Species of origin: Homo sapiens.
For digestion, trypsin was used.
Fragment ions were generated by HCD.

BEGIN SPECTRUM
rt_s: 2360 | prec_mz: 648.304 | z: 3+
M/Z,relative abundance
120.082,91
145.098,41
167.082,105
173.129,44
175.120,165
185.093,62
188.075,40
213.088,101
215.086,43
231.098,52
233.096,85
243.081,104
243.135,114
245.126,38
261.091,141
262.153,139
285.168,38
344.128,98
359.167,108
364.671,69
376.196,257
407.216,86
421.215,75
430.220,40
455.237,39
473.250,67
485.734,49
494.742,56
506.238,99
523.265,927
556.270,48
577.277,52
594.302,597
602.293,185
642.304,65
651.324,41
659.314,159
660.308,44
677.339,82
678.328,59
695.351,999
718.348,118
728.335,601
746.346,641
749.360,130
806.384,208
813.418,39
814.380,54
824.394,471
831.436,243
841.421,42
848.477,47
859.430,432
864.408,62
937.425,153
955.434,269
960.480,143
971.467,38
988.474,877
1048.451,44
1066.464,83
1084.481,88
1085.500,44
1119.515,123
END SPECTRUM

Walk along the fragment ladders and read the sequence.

The precursor ion at m/z 648.304 carries charge 3+, so its neutral mass is 1941.890 Da.

y-ion series, C-terminus onward, starting at 19.018 (water plus a proton):
y1 175.120: +156.102 = R
y2 262.153: +87.033 = S
y3 376.196: +114.043 = N
y4 523.265: +147.069 = F
y5 594.302: +71.037 = A
y6 695.351: +101.049 = T
y7 824.394: +129.043 = E
y8 955.434: +131.040 = M
y9 1084.481: +129.047 = E
MH+ - last y ion: 858.42 = a stretch that the mass alone does not identify

Reading the b ions from the N-terminus, with a proton (1.007) as the start:
b2 285.168: +284.161 = a gap consistent with Q + R
b4 473.250: +188.082 = a gap consistent with S + T
b5 602.293: +129.043 = E
b6 659.314: +57.021 = G
b7 746.346: +87.032 = S
b8 859.430: +113.084 = L/I
b9 988.474: +129.044 = E
b10 1119.515: +131.041 = M

So far the sequence reads {284.161}{188.082}EGSLEMETAFNSR, with masses in place of the unread parts. L stands for leucine or isoleucine, which have the same mass.

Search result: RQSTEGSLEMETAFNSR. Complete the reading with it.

284.161 Da is RQ, whose residues add up to 284.160.
188.082 Da is ST, whose residues add up to 188.080.
Its calculated mass is 1941.885 Da, and the precursor gives 1941.890.

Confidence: secure, 99%
Annotated peaks: imm F = 120.082 | y1 = 175.120 | TE-H2O internal = 213.088 | TE internal = 231.098 | EM-CO internal = 233.096 | EM-H2O internal = 243.081 | LE internal = 243.135 | y2-NH3 = 245.126 | EM internal = 261.091 | y2 = 262.153 | b2 = 285.168 | y3-NH3 = 359.167 | b7-H2O++ = 364.671 | y3 = 376.196 | b8-H2O++ = 421.215 | b8++ = 430.220 | b4-H2O = 455.237 | b4 = 473.250 | b9-H2O++ = 485.734 | b9++ = 494.742 | y4-NH3 = 506.238 | y4 = 523.265 | y5-NH3 = 577.277 | y5 = 594.302 | b5 = 602.293 | precursor-H2O+++ = 642.304 | b6 = 659.314 | y6-H2O = 677.339 | y6-NH3 = 678.328 | y6 = 695.351 | a7 = 718.348 | b7-H2O = 728.335 | b7 = 746.346 | y7-H2O = 806.384 | y7 = 824.394 | a8 = 831.436 | b8-H2O = 841.421 | b8 = 859.430 | y8-H2O = 937.425 | y8 = 955.434 | a9 = 960.480 | b9 = 988.474 | y9-H2O = 1066.464 | y9 = 1084.481 | b10 = 1119.515